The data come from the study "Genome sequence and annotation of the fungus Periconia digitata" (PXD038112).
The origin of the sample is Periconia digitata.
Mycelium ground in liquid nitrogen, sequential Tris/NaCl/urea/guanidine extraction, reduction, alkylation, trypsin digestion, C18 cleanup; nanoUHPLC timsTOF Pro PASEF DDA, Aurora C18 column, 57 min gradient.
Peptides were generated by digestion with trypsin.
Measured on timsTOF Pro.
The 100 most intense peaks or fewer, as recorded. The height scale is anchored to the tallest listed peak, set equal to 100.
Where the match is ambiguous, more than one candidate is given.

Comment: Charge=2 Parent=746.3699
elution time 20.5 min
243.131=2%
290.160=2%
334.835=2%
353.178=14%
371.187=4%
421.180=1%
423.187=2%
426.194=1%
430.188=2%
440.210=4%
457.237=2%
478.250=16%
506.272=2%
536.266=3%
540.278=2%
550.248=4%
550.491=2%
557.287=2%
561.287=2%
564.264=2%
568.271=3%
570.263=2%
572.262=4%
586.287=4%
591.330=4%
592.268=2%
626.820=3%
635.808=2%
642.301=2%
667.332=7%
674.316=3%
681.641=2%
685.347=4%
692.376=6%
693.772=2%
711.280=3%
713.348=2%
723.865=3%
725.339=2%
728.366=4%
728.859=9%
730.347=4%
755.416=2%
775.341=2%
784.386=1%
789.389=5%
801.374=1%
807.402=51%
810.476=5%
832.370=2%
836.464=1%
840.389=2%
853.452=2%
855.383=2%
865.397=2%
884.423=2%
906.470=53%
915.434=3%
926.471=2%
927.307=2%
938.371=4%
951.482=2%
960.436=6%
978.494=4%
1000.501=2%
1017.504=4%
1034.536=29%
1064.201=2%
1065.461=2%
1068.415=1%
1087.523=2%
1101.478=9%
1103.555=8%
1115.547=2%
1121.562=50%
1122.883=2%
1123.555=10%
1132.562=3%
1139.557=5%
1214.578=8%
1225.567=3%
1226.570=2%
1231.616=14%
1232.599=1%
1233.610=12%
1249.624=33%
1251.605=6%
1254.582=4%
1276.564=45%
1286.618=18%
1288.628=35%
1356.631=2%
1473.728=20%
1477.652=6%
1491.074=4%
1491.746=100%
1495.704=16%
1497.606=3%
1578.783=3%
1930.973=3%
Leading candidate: ELQSQVDTLTTEK
Estimated confidence: near certain, 99%
Runners-up: none in contention
Calculated mass: 1490.7464 Da
Precursor mass error: -14.2 ppm
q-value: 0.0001
Protein: Uncharacterized protein (PDIGIT_LOCUS7175, A0A9W4UFV2)
Position in protein: 1123-1135
Species: Periconia digitata
Precursor neutral mass: 1490.725 Da
Order taken from the database: E1-L2, T11-K13
Assignments:
| m/z | ion |
|---|---|
| 1491.746 | parent |
| 906.470 | y8 |
| 807.402 | y7 |
| 1121.562 | y10 |
| 1249.624 | y11 |
| 1034.536 | y9 |
| 478.250 | y4 |
| 353.178 | b3-18 |
| 1231.616 | y11-18 |
| 1103.555 | y10-18 |
| 667.332 | b6-18 |
| 692.376 | y6 |
| 789.389 | y7-18 |
| 591.330 | y5 |
| 371.187 | b3 |
| 440.210 | b4-18 |
| 586.287 | b5 |
| 685.347 | b6 |
| 1017.504 | y9-17 |
| 568.271 | b5-18 |
| 430.188 | SQVD internal |
| 1115.547 | b10 |
| 561.287 | y10^2+ |
| 457.237 | LQSQ internal |
| 243.131 | b2 |
| 1232.599 | y11-17 |